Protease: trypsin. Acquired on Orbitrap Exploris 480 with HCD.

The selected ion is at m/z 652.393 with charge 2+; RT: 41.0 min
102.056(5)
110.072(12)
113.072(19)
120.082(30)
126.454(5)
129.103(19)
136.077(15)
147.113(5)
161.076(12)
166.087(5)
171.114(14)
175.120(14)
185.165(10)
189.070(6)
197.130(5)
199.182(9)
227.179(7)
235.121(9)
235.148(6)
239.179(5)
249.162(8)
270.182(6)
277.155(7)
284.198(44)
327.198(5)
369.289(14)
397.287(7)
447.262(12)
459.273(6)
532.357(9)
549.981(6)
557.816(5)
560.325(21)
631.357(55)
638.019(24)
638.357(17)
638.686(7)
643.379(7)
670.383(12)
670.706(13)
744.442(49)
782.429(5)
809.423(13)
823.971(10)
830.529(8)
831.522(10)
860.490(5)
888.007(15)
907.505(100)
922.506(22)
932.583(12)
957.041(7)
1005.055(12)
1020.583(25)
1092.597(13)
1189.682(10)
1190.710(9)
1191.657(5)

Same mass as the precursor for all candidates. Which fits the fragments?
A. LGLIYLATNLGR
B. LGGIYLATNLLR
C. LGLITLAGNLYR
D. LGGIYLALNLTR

Option A: LGLIYLATNLGR.

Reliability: 0.99
Annotation:
m/z 136.077: imm Y
m/z 171.114: b2
m/z 175.120: y1
m/z 199.182: int LI-CO
m/z 227.179: int LI
m/z 249.162: int IY-CO
m/z 277.155: int IY
m/z 284.198: b3
m/z 369.289: a4
m/z 397.287: b4
m/z 447.262: int GLIY
m/z 459.273: y4
m/z 560.325: y5
m/z 631.357: y6
m/z 643.379: parent-H2O²⁺
m/z 744.442: y7
m/z 907.505: y8
m/z 1020.583: y9
m/z 1190.710: y11